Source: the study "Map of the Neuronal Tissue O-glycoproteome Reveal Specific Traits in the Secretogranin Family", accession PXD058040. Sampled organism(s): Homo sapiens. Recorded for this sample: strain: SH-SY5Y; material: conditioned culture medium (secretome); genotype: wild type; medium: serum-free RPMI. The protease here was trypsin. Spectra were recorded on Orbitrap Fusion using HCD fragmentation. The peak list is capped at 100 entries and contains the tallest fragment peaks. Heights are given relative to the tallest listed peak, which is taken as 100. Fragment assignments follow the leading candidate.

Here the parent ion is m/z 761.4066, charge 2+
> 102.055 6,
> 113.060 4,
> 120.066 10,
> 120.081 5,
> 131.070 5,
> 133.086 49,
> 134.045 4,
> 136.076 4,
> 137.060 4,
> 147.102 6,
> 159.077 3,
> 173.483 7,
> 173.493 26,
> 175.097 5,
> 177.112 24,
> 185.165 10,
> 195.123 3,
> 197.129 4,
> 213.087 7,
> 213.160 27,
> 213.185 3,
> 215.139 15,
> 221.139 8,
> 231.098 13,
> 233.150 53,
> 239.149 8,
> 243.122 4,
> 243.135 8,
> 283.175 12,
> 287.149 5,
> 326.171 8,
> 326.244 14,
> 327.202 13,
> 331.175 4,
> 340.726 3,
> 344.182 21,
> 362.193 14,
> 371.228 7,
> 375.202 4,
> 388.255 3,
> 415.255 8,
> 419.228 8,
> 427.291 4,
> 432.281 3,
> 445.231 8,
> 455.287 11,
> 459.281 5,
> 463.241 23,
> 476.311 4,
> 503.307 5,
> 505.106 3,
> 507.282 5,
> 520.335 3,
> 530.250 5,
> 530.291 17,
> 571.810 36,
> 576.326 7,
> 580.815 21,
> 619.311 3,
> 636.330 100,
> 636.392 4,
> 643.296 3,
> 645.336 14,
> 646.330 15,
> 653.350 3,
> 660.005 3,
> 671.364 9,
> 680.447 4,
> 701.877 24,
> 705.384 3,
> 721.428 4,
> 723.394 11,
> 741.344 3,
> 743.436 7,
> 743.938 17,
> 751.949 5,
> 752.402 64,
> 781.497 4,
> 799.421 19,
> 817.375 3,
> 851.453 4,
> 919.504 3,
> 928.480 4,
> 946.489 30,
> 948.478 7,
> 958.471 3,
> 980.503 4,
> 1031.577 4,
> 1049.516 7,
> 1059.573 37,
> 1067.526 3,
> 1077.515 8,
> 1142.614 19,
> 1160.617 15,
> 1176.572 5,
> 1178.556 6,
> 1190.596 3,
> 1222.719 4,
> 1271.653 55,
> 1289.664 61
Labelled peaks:
| m/z | ion |
|---|---|
| 752.402 | prec-H2O(2+) |
| 1289.664 | b11 |
| 1271.653 | b11-H2O |
| 233.150 | y2 |
| 1059.573 | b9 |
| 946.489 | b8 |
| 213.160 | b2 |
| 463.241 | y4 |
| 344.182 | y3-H2O |
| 799.421 | b7 |
| 1142.614 | b10-H2O |
| 215.139 | y2-H2O |
| 1160.617 | b10 |
| 326.244 | b3 |
| 362.193 | y3 |
| 231.098 | TE internal |
| 455.287 | b4 |
| 723.394 | y6 |
| 185.165 | a2 |
| 120.066 | y1 |
| 671.364 | b6 |
| 243.135 | LE internal |
| 445.231 | y4-H2O |
| 576.326 | y5 |
| 213.087 | TE-H2O internal |
| 1049.516 | y9-H2O |
| 1178.556 | y10-H2O |
| 102.055 | y1-H2O |
| 120.081 | imm. F |
| 427.291 | a4 |
| 1031.577 | a9 |
| 851.453 | y7 |
| 928.480 | b8-H2O |
| 980.503 | y8 |
| 1067.526 | y9 |
| 653.350 | b6-H2O |
| 705.384 | y6-H2O |
Shortlist:
  VLLESEQFLTELT (near certain)
Molecular formula: C69H112N14O24
From protein: Signal recognition particle 14 kDa protein (SRP14, P37108)
Protein positions: 2-14
Protein's organism: Homo sapiens
Order not fixed by the main ion series: V1-L2